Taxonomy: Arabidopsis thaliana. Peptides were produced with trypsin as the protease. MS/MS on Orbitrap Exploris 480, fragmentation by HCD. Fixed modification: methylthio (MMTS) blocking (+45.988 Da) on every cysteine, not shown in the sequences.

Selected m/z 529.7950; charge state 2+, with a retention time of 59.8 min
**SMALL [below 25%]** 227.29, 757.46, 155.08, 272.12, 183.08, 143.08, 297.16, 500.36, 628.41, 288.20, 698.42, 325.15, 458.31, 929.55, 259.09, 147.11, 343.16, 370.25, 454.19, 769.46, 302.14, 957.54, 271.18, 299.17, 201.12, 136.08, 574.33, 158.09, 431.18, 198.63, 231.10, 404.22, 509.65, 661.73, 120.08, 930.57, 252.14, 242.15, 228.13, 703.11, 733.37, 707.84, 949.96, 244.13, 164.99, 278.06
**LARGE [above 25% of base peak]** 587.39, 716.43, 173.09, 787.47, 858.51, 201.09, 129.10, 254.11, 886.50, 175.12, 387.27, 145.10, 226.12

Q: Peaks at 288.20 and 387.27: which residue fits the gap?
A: Gap: 99.07 | Match: valine (V) | Residue mass: 99.07

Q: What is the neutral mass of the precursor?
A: The neutral mass is 1057.575 Da, from (m/z − 1.00728) × 2.

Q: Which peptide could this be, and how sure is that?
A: EAAAESLVLR
Certainty: 99%
Other candidates: none found

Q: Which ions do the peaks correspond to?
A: 175.12: y1 | 288.20: y2 | 387.27: y3 | 500.36: y4 | 587.39: y5 | 716.43: y6 | 787.47: y7 | 858.51: y8 | 201.09: b2 | 272.12: b3 | 343.16: b4 | 158.09: y1-NH3 | 271.18: y2-NH3 | 370.25: y3-NH3 | 698.42: y6-H2O | 769.46: y7-H2O | 183.08: b2-H2O | 254.11: b3-H2O | 325.15: b4-H2O | 454.19: b5-H2O | 173.09: a2 | 244.13: a3 | 143.08: int AA | 201.12: int SL